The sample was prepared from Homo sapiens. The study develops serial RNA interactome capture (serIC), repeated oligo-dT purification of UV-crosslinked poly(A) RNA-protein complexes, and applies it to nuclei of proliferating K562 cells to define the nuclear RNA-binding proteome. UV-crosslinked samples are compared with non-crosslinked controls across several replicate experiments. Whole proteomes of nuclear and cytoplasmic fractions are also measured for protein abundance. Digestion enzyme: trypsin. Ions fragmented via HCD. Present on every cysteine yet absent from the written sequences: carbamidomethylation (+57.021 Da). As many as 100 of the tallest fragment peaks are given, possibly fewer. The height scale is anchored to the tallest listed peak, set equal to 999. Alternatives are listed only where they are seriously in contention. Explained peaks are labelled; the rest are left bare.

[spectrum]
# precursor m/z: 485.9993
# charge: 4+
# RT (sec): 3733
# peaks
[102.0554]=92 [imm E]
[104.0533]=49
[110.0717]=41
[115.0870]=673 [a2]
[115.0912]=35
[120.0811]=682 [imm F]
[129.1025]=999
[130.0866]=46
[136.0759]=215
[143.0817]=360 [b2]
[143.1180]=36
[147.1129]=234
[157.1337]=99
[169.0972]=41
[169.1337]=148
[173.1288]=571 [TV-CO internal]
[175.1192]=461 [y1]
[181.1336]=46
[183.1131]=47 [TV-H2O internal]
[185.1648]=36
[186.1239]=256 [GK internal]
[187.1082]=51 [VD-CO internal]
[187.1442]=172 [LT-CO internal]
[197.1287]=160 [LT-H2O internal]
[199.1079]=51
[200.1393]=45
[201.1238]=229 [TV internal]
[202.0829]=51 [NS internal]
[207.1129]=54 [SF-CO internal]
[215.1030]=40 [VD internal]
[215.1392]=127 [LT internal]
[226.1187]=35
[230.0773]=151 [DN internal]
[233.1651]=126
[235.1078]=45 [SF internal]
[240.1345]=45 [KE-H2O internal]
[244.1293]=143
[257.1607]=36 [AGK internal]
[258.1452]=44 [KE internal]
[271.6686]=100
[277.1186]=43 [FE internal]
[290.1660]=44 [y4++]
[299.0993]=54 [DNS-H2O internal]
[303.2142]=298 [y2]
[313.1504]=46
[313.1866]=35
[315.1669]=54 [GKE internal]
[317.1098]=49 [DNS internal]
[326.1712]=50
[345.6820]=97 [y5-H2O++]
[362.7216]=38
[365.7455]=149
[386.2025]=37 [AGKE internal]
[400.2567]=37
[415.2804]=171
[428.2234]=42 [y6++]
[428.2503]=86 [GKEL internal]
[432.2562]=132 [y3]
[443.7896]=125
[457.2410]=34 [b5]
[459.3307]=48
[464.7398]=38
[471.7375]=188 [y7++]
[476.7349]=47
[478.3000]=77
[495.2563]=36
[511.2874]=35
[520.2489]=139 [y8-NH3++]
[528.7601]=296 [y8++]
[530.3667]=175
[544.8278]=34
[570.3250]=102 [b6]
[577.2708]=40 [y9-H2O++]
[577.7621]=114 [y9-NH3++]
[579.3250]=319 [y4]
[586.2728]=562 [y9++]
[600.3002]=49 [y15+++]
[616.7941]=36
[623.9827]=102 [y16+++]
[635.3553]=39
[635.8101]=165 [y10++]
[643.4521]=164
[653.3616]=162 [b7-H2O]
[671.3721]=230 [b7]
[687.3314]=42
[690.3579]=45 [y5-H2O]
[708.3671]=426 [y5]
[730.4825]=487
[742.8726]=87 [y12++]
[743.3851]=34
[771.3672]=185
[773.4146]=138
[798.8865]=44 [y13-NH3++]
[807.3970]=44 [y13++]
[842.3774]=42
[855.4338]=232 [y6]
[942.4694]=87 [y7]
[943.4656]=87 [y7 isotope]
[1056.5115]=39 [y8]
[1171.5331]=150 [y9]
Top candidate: AAGKELTVDNSFEFEKR (almost certain)
PTMs: none
Chemical formula: C85H133N23O29
Mass error: +2.1 ppm
Intensity explained: 65%
Protein match: Probable ribosome biogenesis protein RLP24 (RSL24D1, Q9UHA3)
Protein positions: 58-74
Organism: Homo sapiens
Order not shown by the fragments: G3-K4